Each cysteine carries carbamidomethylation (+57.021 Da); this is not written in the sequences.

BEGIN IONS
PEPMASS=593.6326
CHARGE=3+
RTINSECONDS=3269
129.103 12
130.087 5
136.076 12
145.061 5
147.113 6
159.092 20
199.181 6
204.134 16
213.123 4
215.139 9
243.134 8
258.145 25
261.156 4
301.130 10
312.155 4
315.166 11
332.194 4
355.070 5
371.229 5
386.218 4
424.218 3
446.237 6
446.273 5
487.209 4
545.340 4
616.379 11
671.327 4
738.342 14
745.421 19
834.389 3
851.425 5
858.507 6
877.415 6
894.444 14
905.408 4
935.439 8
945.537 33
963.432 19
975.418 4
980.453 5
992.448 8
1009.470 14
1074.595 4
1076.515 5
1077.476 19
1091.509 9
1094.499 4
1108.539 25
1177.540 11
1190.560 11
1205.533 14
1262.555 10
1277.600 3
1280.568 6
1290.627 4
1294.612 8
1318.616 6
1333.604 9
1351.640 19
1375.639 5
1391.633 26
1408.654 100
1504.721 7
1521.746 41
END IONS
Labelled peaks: y1-H2O 129.103, y1-NH3 130.087, imm Y 136.076, b2 145.061, y1 147.113, imm W 159.092, y2 204.134, b3 258.145, internal-GGW 301.130, y3-NH3 315.166, y3 332.194, b4 371.229, y4 446.237, y6 738.342, y7-NH3 877.415, y7 894.444, y8-NH3 992.448, y8 1009.470, y9-NH3 1091.509, y9 1108.539, y10-NH3 1277.600, y10 1294.612, y11 1351.640, y12-NH3 1391.633, y12 1408.654, y13-NH3 1504.721, y13 1521.746
Proposed sequence: SGLLGGWVDRYENQGK (99%)
Chemical formula: C78H119N23O25
Calculated mass: 1777.8747 Da
Bond coverage: 13 of 15
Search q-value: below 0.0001
Protein: Oligopeptidase F (pepF, A0A0B7GXV6)
Residues: 350-365
Precursor neutral mass: 1777.876 Da
Stretches of unproven order: S1-G2, Y11-E12

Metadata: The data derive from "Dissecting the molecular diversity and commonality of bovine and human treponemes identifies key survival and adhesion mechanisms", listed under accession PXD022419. Recorded for this sample: organism: Treponema phagedenis; material: cell pellet. Digestion protease: trypsin. MS/MS acquired on Q Exactive.